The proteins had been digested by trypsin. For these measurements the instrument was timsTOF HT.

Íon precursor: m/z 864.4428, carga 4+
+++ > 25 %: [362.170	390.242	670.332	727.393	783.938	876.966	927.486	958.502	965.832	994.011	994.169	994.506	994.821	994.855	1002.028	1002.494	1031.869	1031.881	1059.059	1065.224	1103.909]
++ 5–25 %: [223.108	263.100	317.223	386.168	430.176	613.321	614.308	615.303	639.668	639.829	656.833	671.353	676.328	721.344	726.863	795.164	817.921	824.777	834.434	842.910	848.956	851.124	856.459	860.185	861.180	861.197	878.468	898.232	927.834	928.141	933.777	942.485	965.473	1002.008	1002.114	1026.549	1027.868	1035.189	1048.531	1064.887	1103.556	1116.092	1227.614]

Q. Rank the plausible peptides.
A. FDVISNPMHQGLLSYGEILLGAQHITDDSRK
Estimated confidence: high, 99%

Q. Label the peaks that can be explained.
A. {"y16(2+)": 876.966, "y29(3+) iso1": 1065.224, "b3": 362.170, "y17(2+)": 958.502, "y13(2+)": 727.393, "y28(3+)": 1031.869, "y14(2+)": 783.938, "y3": 390.242, "b12(2+)": 670.332, "y27(3+)": 994.169, "b2": 263.100, "y11(2+)": 614.308, "y29(3+)": 1064.887, "y18(2+)": 1002.008, "y6": 721.344, "y7": 834.434, "y11": 1227.614, "b6": 676.328, "b13(2+)": 726.863, "y23(3+)": 851.124, "b30(3+)": 1103.556, "SNPM internal": 430.176, "precursor-NH3(4+)": 860.185, "b15-H2O(2+)": 842.910}

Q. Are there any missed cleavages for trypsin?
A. 1 (after R30).

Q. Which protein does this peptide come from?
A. Uncharacterized protein (NEF87_002058, A0ABY6HQJ0), residues 247 to 277.

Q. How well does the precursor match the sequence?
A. A theoretical m/z of 864.4410 puts the error at +2.0 ppm.